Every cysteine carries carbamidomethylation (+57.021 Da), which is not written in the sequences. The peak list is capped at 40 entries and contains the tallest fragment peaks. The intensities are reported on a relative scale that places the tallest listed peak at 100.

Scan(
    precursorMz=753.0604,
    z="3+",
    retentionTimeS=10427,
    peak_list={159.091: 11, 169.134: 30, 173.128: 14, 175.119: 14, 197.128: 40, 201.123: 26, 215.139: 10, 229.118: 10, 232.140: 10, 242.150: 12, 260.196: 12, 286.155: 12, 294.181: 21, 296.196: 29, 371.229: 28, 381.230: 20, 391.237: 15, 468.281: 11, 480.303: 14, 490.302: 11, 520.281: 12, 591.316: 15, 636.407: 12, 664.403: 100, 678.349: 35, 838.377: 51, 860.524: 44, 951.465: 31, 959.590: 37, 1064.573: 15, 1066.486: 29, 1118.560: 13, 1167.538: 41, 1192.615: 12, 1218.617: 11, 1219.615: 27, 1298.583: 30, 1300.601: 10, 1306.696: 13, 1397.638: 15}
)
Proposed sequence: KELPPVPVVMTDLCSAEMIK [0.99]
Intensity explained: 81%
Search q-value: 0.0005
Peptide ends: one end was not made by the enzyme
Residues whose order the peaks leave open: K1-L3, P5-V6, I19-K20
Labelled peaks: {"y2": 260.196, "y3": 391.237, "y4": 520.281, "y5": 591.316, "y6": 678.349, "y7": 838.377, "y8": 951.465, "y9": 1066.486, "y10": 1167.538, "y11": 1298.583, "y12": 1397.638, "b3": 371.229, "b4": 468.281, "b6": 664.403, "b7²⁺": 381.230, "b8": 860.524, "b9": 959.590, "b9²⁺": 480.303, "b12": 1306.696, "a6": 636.407, "int. PV-CO": 169.134, "int. PV": 197.128, "int. DL-CO": 201.123, "int. DL": 229.118, "int. PPV": 294.181, "int. VPV": 296.196, "int. PPVPV": 490.302}

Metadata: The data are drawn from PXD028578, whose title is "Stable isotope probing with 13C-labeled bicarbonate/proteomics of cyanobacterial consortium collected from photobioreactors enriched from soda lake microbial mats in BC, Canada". The material is from Phormidium sp. OSCR. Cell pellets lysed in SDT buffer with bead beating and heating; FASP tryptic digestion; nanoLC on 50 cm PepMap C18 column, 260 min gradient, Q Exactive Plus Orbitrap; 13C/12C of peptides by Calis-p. Conditions of this sample: material: cell pellet; treatment: 13C-bicarbonate (2% 13C); setting: stirred photobioreactor, 16:8 h light:dark. The peptides result from digestion with trypsin. Method used for fragmentation: HCD.